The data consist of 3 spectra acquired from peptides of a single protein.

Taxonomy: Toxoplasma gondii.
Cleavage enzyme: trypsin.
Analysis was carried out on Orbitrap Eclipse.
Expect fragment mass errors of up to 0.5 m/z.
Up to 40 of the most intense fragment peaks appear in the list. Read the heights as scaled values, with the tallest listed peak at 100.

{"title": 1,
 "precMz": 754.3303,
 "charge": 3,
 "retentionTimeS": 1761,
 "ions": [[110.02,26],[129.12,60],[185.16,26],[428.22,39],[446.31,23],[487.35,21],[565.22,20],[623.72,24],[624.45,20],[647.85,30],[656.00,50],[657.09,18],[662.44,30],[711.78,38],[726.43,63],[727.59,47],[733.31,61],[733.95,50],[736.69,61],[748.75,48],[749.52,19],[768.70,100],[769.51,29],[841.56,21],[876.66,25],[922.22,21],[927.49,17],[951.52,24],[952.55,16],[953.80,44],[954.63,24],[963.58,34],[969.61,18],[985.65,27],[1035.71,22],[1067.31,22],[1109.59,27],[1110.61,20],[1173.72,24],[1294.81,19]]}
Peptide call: KYAM[Oxidation]TDPQHGM[Oxidation]QFEEFNR
Probability: 0.99
Fragment matches:
110.02: H immonium
565.22: y4+
656.00: y10++
711.78: y17+++
726.43: b6+
748.75: p-H2O+++
768.70: y12++
841.56: y6+
876.66: y14++
951.52: b8+
952.55: b8+ isotope
969.61: y7+
985.65: y16++
1067.31: y17++
1173.72: y9+

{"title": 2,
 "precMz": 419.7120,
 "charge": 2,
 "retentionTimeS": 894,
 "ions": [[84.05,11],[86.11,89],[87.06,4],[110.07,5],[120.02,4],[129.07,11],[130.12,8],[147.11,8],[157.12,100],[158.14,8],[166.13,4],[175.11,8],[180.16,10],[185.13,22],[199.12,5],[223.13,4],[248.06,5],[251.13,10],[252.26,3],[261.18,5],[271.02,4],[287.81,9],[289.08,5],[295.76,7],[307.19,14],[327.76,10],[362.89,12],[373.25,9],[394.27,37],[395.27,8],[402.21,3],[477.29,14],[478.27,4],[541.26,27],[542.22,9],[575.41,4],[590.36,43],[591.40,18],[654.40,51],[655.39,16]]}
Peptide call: AILM[Oxidation]SC[Carbamidomethyl]K
Probability: 0.99
Fragment matches:
86.11: L/I immonium
129.07: y1-H2O+
147.11: y1+
157.12: a2+
185.13: b2+
289.08: y2-H2O+
307.19: y2+
327.76: y5++
394.27: y3+
395.27: y3+ isotope
541.26: y4+
542.22: y4+ isotope
654.40: y5+
655.39: y5+ isotope

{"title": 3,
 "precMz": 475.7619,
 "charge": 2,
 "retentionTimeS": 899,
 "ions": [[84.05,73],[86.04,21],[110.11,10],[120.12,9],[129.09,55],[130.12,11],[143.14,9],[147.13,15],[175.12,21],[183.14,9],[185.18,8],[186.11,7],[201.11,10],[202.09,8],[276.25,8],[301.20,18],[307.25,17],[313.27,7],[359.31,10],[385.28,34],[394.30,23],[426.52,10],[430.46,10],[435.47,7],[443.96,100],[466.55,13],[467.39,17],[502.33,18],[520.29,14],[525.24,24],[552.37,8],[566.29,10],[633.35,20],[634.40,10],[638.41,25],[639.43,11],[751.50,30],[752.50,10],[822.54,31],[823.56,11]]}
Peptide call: KAILMSC[Carbamidomethyl]K
Probability: 0.99
Fragment matches:
129.09: y1-H2O+
147.13: y1+
183.14: b2-NH3+
307.25: y2+
313.27: b3+
394.30: y3+
426.52: b4+
525.24: y4+
638.41: y5+
639.43: y5+ isotope
751.50: y6+
752.50: y6+ isotope
822.54: y7+
823.56: y7+ isotope

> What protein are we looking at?
COPI associated protein, putative (TGME49_260500, A0A125YRL0).

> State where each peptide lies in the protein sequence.
KAILMSCK (189-196), AILMSCK (190-196), KYAMTDPQHGMQFEEFNR (205-222).

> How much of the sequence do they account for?
Of the 270 residues in the protein, the peptides cover 26, or 10%.